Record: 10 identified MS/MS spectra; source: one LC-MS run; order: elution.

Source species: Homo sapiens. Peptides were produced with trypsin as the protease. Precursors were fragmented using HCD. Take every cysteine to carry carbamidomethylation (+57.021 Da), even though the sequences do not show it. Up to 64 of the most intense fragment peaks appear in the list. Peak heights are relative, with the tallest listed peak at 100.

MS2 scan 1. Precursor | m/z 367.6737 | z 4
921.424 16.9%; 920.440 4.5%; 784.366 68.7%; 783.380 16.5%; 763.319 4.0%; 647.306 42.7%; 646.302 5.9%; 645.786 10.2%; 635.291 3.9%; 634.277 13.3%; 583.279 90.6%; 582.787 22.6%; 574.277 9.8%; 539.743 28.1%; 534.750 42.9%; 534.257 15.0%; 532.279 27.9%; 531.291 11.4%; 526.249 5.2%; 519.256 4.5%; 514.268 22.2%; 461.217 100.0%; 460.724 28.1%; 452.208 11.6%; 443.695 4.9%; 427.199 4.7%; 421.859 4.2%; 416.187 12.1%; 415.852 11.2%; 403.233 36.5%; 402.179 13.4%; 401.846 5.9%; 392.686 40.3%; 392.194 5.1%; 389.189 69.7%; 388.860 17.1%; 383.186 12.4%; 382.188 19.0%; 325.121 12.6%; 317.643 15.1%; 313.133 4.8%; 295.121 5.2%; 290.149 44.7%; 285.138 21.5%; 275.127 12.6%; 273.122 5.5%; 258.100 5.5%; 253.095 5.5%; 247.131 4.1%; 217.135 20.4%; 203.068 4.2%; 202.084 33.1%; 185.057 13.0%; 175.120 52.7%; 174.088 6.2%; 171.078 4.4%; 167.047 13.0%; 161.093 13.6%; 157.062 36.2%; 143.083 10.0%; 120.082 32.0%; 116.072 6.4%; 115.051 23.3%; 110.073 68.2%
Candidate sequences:
- TSNPFHHDQ[+0.9840]LDR: high
Calculated monoisotopic mass: 1466.6539 Da
Precursor error: +8.1 ppm
Explained intensity: 69%
Observed mass: 1466.666 Da
Fragment matches: 175.120 y1 +R, 290.149 y2 +D, 403.233 y3 +L, 532.279 y4 +Q[+0.9840], 647.306 y5 +D, 784.366 y6 +H, 392.686 y6(2+), 921.424 y7 +H, 461.217 y7(2+), 534.750 y8(2+) +F, 583.279 y9(2+) +P, 389.189 y9(3+), 427.199 y10(3+) +N, 273.122 y2-NH3, 514.268 y4-H2O, 452.208 y7-H2O(2+), 574.277 y9-H2O(2+), 171.078 b2-H2O, 161.093 a2, 174.088 internal-SN-CO, 202.084 internal-SN, 247.131 internal-HH-CO, 253.095 internal-HD, 275.127 internal-HH, 285.138 internal-FH, 382.188 internal-PFH, 634.277 internal-PFHHD, 763.319 internal-PFHHDQ[+0.9840], 110.073 Imm-H, 120.082 Imm-F

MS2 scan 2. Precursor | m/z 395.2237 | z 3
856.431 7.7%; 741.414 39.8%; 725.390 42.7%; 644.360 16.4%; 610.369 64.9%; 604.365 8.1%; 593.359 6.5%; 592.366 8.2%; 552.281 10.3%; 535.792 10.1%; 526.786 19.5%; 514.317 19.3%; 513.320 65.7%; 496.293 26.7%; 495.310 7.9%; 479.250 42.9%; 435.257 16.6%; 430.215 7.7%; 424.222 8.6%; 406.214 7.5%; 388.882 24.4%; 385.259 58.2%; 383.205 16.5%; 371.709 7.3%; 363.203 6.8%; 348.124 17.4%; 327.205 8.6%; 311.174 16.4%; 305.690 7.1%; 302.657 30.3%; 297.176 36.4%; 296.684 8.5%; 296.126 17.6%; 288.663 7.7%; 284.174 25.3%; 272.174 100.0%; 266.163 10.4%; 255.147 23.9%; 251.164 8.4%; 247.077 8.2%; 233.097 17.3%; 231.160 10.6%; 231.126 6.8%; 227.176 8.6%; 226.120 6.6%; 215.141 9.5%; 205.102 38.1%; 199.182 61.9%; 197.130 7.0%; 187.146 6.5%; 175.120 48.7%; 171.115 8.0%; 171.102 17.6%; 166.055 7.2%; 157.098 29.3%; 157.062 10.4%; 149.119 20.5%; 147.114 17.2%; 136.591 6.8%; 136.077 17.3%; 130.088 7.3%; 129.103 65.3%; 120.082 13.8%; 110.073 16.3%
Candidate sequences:
- AN[+0.9840]KKPMQLPR: fairly high
Calculated monoisotopic mass: 1182.6543 Da
Precursor error: -4.3 ppm
Explained intensity: 31%
Observed mass: 1182.649 Da
Fragment matches: 175.120 y1 +R, 272.174 y2 +P, 136.591 y2(2+), 385.259 y3 +L, 513.320 y4 +Q, 644.360 y5 +M, 741.414 y6 +P, 435.257 y7(2+) +K, 255.147 y2-NH3, 495.310 y4-H2O, 496.293 y4-NH3

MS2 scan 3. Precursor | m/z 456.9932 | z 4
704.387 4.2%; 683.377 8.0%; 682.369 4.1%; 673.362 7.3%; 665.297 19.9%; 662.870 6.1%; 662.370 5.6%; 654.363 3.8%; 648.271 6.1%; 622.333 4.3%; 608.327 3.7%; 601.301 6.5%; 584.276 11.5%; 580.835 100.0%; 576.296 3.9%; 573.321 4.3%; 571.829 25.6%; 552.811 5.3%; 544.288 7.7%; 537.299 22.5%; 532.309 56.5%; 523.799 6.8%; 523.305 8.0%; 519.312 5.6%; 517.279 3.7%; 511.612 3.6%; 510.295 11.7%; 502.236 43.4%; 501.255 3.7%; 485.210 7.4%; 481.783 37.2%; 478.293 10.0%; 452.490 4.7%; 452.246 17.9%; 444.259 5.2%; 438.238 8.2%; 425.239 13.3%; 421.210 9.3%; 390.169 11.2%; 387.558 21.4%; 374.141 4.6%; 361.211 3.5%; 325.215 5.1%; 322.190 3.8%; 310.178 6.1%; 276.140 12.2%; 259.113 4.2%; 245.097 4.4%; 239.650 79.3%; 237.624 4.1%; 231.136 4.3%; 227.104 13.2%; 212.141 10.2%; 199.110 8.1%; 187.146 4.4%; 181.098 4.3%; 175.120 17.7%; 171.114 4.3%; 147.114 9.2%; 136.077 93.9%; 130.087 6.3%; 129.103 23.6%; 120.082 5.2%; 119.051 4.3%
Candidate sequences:
- KM[+15.9949]PEYPTLQKDFRR: high
Calculated monoisotopic mass: 1823.9352 Da
Precursor error: +4.6 ppm
Explained intensity: 78%
Observed mass: 1823.944 Da
Fragment matches: 175.120 y1 +R, 478.293 y3 +FR, 239.650 y3(2+), 361.211 y5(2+) +KD, 425.239 y6(2+) +Q, 481.783 y7(2+) +L, 532.309 y8(2+) +T, 580.835 y9(2+) +P, 387.558 y9(3+), 662.370 y10(2+) +Y, 517.279 y12(3+) +PE, 276.140 b2 +KM[+15.9949], 502.236 b4 +PE, 665.297 b5 +Y, 231.136 y3-NH3(2+), 576.296 y4-NH3, 704.387 y5-NH3, 523.305 y8-H2O(2+), 523.799 y8-NH3(2+), 571.829 y9-H2O(2+), 212.141 b2-CH4SO, 259.113 b2-NH3, 438.238 b4-CH4SO, 485.210 b4-NH3, 601.301 b5-CH4SO, 648.271 b5-NH3, 452.490 parent-H2O(4+), 171.114 internal-PT-CO, 181.098 internal-PT-H2O, 199.110 internal-PT, 227.104 internal-PE, 245.097 internal-M[+15.9949]P, 374.141 internal-M[+15.9949]PE, 390.169 internal-PEY, 683.377 internal-PTLQKD, 120.082 Imm-F, 136.077 Imm-Y, 662.870 y10(2+) M+1

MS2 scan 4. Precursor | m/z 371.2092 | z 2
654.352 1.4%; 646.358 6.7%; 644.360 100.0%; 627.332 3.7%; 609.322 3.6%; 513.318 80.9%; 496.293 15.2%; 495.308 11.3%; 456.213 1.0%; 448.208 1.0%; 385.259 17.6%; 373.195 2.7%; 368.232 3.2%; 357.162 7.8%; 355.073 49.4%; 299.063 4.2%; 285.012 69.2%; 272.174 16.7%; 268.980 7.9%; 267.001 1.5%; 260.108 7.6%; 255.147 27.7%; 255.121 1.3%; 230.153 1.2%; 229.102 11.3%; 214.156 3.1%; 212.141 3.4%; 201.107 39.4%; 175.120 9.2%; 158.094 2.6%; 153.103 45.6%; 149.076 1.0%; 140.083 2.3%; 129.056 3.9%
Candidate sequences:
- PMQLPR: high
Calculated monoisotopic mass: 740.4003 Da
Precursor error: +4.7 ppm
Explained intensity: 63%
Observed mass: 740.404 Da
Fragment matches: 175.120 y1 +R, 272.174 y2 +P, 385.259 y3 +L, 513.318 y4 +Q, 644.360 y5 +M, 229.102 b2 +PM, 357.162 b3 +Q, 158.094 y1-NH3, 255.147 y2-NH3, 368.232 y3-NH3, 495.308 y4-H2O, 496.293 y4-NH3, 627.332 y5-NH3, 201.107 a2, 260.108 internal-MQ, 373.195 internal-MQL

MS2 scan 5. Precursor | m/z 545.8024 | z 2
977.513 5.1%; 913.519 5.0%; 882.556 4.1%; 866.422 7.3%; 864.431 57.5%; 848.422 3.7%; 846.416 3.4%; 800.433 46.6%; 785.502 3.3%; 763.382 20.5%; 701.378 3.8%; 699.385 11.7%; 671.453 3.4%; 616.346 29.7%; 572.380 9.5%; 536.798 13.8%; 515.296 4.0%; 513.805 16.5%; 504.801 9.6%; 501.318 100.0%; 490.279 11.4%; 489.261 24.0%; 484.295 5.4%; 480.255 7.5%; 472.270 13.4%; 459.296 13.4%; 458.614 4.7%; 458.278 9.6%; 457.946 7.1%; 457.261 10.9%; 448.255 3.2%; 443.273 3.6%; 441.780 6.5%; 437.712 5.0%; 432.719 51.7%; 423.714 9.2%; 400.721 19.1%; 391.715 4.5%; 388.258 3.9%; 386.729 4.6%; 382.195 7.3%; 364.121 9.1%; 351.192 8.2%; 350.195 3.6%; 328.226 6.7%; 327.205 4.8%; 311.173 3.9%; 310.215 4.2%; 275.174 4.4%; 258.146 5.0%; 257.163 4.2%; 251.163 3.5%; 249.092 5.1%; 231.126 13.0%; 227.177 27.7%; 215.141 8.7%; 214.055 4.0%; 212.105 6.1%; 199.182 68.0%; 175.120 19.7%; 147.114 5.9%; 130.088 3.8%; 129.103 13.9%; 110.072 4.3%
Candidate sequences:
- LLTM[+15.9949]DPTKR: high
Calculated monoisotopic mass: 1089.5852 Da
Precursor error: +4.6 ppm
Explained intensity: 74%
Observed mass: 1089.590 Da
Fragment matches: 175.120 y1 +R, 501.318 y4 +PTK, 251.163 y4(2+), 616.346 y5 +D, 763.382 y6 +M[+15.9949], 382.195 y6(2+), 864.431 y7 +T, 432.719 y7(2+), 977.513 y8 +L, 489.261 y8(2+), 227.177 b2 +LL, 328.226 b3 +T, 484.295 y4-NH3, 699.385 y6-CH4SO, 350.195 y6-CH4SO(2+), 800.433 y7-CH4SO, 846.416 y7-H2O, 400.721 y7-CH4SO(2+), 423.714 y7-H2O(2+), 913.519 y8-CH4SO, 457.261 y8-CH4SO(2+), 480.255 y8-H2O(2+), 310.215 b3-H2O, 199.182 a2, 513.805 parent-CH4SO(2+), 536.798 parent-H2O(2+), 215.141 internal-LT, 249.092 internal-TM[+15.9949], 327.205 internal-PTK, 364.121 internal-TM[+15.9949]D

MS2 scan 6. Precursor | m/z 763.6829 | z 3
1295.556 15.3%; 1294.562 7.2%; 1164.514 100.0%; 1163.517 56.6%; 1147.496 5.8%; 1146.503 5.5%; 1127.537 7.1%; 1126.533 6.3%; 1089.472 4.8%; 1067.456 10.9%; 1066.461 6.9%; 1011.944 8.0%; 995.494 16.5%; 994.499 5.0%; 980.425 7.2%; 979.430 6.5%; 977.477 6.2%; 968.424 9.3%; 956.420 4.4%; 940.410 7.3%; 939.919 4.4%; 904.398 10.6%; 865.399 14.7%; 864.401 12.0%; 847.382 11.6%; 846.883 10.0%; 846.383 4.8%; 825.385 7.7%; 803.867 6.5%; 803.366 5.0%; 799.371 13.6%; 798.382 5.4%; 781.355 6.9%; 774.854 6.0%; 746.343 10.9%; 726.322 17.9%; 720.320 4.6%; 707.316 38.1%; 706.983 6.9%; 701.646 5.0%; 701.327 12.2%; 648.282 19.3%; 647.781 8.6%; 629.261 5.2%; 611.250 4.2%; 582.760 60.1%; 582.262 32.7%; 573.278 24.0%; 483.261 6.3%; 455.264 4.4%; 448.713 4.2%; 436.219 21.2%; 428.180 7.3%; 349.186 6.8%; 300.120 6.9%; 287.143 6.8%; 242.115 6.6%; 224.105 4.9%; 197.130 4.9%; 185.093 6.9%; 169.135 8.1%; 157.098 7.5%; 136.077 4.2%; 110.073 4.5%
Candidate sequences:
- LGPSGANSGGPVMPSDYQ[+0.9840]HSSSR: high
Calculated monoisotopic mass: 2288.0128 Da
Precursor error: +6.2 ppm
Explained intensity: 53%
Observed mass: 2288.027 Da
Fragment matches: 349.186 y3 +SSR, 436.219 y4 +S, 573.278 y5 +H, 287.143 y5(2+), 865.399 y7 +YQ[+0.9840], 980.425 y8 +D, 1067.456 y9 +S, 1164.514 y10 +P, 582.760 y10(2+), 1295.556 y11 +M, 648.282 y11(2+), 746.343 y13(2+) +PV, 774.854 y14(2+) +G, 803.366 y15(2+) +G, 846.883 y16(2+) +S, 483.261 b6, 798.382 b10, 994.499 b12 +PV, 847.382 y7-H2O, 1146.503 y10-H2O, 1147.496 y10-NH3, 781.355 b10-NH3, 977.477 b12-NH3, 157.098 internal-PS-CO, 169.135 internal-PV-CO, 185.093 internal-PS, 197.130 internal-PV, 110.073 Imm-H, 136.077 Imm-Y, 803.867 y15(2+) M+1

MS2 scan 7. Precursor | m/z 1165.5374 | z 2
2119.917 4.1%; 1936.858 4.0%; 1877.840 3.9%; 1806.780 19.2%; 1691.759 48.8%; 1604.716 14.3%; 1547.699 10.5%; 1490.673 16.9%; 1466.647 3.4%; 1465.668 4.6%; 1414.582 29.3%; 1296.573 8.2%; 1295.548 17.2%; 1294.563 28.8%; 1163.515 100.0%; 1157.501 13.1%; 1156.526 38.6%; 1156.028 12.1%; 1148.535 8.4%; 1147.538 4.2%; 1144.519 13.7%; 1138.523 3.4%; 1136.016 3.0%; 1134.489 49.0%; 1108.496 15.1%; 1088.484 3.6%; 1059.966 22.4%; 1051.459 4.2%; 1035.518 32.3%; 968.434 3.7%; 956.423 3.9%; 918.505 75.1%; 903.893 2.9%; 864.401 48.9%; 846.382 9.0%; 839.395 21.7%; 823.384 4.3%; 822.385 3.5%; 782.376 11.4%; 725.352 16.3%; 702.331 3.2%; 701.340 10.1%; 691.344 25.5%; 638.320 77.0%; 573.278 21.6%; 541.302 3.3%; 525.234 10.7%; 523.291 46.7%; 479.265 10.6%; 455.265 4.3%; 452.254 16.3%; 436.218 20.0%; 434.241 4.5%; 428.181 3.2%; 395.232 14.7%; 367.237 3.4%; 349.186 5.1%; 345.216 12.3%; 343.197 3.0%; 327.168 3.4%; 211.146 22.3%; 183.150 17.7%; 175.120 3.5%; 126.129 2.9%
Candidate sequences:
- [+42.0106]-LGPSGANSGGPVMPSDYQHSSSR: high
Calculated monoisotopic mass: 2329.0393 Da
Precursor error: +9.0 ppm
Explained intensity: 35%
Observed mass: 2329.060 Da
Fragment matches: 175.120 y1 +R, 349.186 y3 +SS, 436.218 y4 +S, 573.278 y5 +H, 701.340 y6 +Q, 864.401 y7 +Y, 1163.515 y10 +PSD, 1294.563 y11 +M, 1490.673 y13 +PV, 1547.699 y14 +G, 1604.716 y15 +G, 1691.759 y16 +S, 846.382 y16(2+), 822.385 b10-H2O, 1877.840 b19-NH3, 1156.526 parent-H2O(2+)

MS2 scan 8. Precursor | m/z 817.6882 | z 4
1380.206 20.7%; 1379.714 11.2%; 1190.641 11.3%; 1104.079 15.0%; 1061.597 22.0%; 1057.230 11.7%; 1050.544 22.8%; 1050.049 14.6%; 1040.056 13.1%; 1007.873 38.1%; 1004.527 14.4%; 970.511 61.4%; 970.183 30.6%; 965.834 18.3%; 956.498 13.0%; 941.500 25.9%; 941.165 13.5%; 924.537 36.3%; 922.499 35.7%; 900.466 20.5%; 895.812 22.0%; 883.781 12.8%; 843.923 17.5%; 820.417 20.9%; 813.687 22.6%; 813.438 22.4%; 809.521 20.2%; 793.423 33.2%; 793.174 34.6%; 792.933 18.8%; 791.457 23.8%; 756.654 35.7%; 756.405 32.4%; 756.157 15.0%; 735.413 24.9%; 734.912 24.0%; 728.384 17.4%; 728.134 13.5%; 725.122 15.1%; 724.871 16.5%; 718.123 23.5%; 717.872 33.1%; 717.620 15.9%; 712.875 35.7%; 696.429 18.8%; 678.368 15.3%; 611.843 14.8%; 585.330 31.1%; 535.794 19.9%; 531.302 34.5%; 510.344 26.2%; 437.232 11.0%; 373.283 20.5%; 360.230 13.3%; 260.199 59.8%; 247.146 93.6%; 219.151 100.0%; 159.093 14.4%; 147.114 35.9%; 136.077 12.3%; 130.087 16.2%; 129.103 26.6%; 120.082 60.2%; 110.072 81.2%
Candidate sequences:
- VFLSHSDRKVWLLFDYAEHDLWHIIK: high
Calculated monoisotopic mass: 3266.7029 Da
Precursor error: +6.4 ppm
Explained intensity: 79%
Observed mass: 3266.724 Da
Fragment matches: 147.114 y1 +K, 260.199 y2 +I, 373.283 y3 +I, 510.344 y4 +H, 696.429 y5 +W, 924.537 y7 +DL, 1061.597 y8 +H, 531.302 y8(2+), 1190.641 y9 +E, 712.875 y11(2+) +YA, 843.923 y13(2+) +FD, 900.466 y14(2+) +L, 1050.049 y16(2+) +WL, 941.165 y22(3+), 970.183 y23(3+) +S, 1007.873 y24(3+) +L, 756.157 y24(4+), 247.146 b2 +VF, 360.230 b3 +L, 535.794 b9(2+), 585.330 b10(2+) +V, 678.368 b11(2+) +W, 734.912 b12(2+) +L, 791.457 b13(2+) +L, 922.499 b15(2+) +FD, 1104.079 b18(2+) +YAE, 820.417 b20(3+) +HD, 1379.714 b22(2+) +LW, 129.103 y1-H2O, 130.087 y1-NH3, 219.151 a2, 813.438 parent-NH3(4+), 437.232 internal-LWH, 110.072 Imm-H, 120.082 Imm-F, 136.077 Imm-Y, 159.093 Imm-W, 735.413 b12(2+) M+1, 756.405 y24(4+) M+1, 756.654 y24(4+) M+2, 813.687 parent-NH3(4+) M+1, 941.500 y22(3+) M+1, 970.511 y23(3+) M+1, 1050.544 y16(2+) M+1, 1380.206 b22(2+) M+1

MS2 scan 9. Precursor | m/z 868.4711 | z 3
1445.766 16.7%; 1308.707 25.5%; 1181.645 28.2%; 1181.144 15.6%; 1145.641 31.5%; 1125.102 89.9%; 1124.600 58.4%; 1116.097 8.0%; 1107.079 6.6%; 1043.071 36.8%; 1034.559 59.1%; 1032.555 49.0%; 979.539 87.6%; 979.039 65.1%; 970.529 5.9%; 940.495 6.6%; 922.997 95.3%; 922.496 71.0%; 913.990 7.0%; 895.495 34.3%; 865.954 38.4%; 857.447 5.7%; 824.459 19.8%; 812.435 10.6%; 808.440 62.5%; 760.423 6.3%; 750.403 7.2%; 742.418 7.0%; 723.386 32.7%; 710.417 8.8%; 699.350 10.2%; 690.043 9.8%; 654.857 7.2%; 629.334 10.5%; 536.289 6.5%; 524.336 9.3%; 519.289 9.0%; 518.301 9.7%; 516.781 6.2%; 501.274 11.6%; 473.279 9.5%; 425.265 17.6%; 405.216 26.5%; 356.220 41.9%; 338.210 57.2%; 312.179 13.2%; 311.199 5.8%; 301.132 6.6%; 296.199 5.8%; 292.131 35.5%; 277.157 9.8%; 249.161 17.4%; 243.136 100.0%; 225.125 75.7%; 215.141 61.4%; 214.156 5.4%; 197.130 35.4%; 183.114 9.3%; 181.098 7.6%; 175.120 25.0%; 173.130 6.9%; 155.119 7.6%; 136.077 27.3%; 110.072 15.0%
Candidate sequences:
- [+42.0106]-SLLYQILDGIHYLHANWVLHR: high
Calculated monoisotopic mass: 2602.3809 Da
Precursor error: +4.1 ppm
Explained intensity: 91%
Observed mass: 2602.391 Da
Fragment matches: 175.120 y1 +R, 312.179 y2 +H, 425.265 y3 +L, 524.336 y4 +V, 710.417 y5 +W, 824.459 y6 +N, 895.495 y7 +A, 1032.555 y8 +H, 516.781 y8(2+), 1145.641 y9 +L, 1308.707 y10 +Y, 654.857 y10(2+), 1445.766 y11 +H, 723.386 y11(2+), 808.440 y13(2+) +GI, 865.954 y14(2+) +D, 922.496 y15(2+) +L, 979.039 y16(2+) +I, 1043.071 y17(2+) +Q, 1124.600 y18(2+) +Y, 1181.144 y19(2+) +L, 243.136 b2 +[+42.0106]-SL, 356.220 b3 +L, 519.289 b4 +Y, 760.423 b6 +QI, 857.447 y14-NH3(2+), 913.990 y15-NH3(2+), 1034.559 y17-NH3(2+), 1116.097 y18-NH3(2+), 225.125 b2-H2O, 338.210 b3-H2O, 501.274 b4-H2O, 629.334 b5-H2O, 742.418 b6-H2O, 970.529 b8-H2O, 215.141 a2, 249.161 internal-LY-CO, 277.157 internal-LY, 292.131 internal-YQ, 301.132 internal-HY, 405.216 internal-LYQ, 518.301 internal-LLYQ, 110.072 Imm-H, 136.077 Imm-Y, 922.997 y15(2+) M+1, 979.539 y16(2+) M+1, 1125.102 y18(2+) M+1, 1181.645 y19(2+) M+1

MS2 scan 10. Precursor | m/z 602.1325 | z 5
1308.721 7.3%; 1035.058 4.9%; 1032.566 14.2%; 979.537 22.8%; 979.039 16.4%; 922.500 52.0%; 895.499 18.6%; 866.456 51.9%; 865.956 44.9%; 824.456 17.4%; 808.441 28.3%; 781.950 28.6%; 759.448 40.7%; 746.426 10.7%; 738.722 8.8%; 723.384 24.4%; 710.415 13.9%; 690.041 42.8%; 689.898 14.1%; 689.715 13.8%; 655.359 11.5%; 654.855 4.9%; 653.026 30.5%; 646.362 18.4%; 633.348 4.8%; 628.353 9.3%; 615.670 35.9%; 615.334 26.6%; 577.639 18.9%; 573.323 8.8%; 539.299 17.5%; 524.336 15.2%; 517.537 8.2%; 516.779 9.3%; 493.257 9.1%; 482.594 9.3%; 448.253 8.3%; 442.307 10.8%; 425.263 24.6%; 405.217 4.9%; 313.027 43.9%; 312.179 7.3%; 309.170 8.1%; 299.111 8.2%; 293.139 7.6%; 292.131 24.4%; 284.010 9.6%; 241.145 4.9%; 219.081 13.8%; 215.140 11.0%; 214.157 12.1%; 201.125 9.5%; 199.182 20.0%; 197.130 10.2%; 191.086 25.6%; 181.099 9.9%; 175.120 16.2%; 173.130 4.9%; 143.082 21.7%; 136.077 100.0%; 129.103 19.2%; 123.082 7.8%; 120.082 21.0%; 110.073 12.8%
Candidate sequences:
- SMVKSLLYQILDGIHYLHANWVLHR: high
Calculated monoisotopic mass: 3005.6062 Da
Precursor error: +6.6 ppm
Explained intensity: 69%
Observed mass: 3005.626 Da
Fragment matches: 175.120 y1 +R, 312.179 y2 +H, 425.263 y3 +L, 524.336 y4 +V, 710.415 y5 +W, 824.456 y6 +N, 895.499 y7 +A, 448.253 y7(2+), 1032.566 y8 +H, 516.779 y8(2+), 573.323 y9(2+) +L, 1308.721 y10 +Y, 654.855 y10(2+), 723.384 y11(2+) +H, 482.594 y11(3+), 808.441 y13(2+) +GI, 539.299 y13(3+), 865.956 y14(2+) +D, 577.639 y14(3+), 615.334 y15(3+) +L, 979.039 y16(2+) +I, 653.026 y16(3+), 219.081 b2 +SM, 646.362 b6, 759.448 b7 +L, 922.500 b8 +Y, 628.353 b6-H2O, 979.537 b17-NH3(2+), 191.086 a2, 173.130 internal-SL-CO, 201.125 internal-SL, 292.131 internal-YQ, 405.217 internal-LYQ, 442.307 internal-KSLL, 110.073 Imm-H, 136.077 Imm-Y, 615.670 y15(3+) M+1, 866.456 y14(2+) M+1